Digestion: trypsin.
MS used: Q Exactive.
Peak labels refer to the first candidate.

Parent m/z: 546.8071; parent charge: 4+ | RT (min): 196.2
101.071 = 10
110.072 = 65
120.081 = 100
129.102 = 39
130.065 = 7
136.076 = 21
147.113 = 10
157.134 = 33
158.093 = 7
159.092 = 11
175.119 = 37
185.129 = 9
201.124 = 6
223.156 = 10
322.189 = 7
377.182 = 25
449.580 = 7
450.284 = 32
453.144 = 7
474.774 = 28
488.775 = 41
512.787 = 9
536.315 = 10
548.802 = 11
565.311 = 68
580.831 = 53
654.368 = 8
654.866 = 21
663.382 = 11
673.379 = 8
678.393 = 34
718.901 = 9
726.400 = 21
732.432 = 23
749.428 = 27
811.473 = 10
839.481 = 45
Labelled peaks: {"F immonium": 120.081, "y4+": 565.311, "H immonium": 110.072, "b10++": 580.831, "b7+": 839.481, "b8++": 488.775, "y1+": 175.119, "y5+": 678.393, "int LA-CO": 157.134, "y3+": 450.284, "y6+": 749.428, "b6+": 726.400, "Q immonium": 101.071, "b9-H2O++": 536.315, "int LA": 185.129, "y8++": 512.787, "y11++": 673.379, "b11++": 654.368, "y1-NH3+": 158.093, "y2+": 322.189}
Interpretation: FDRPPLLHLAFQALDKFR
Confidence in the match: 99%
Competing matches: nothing close
Modified residues: none
Explained intensity: 71%
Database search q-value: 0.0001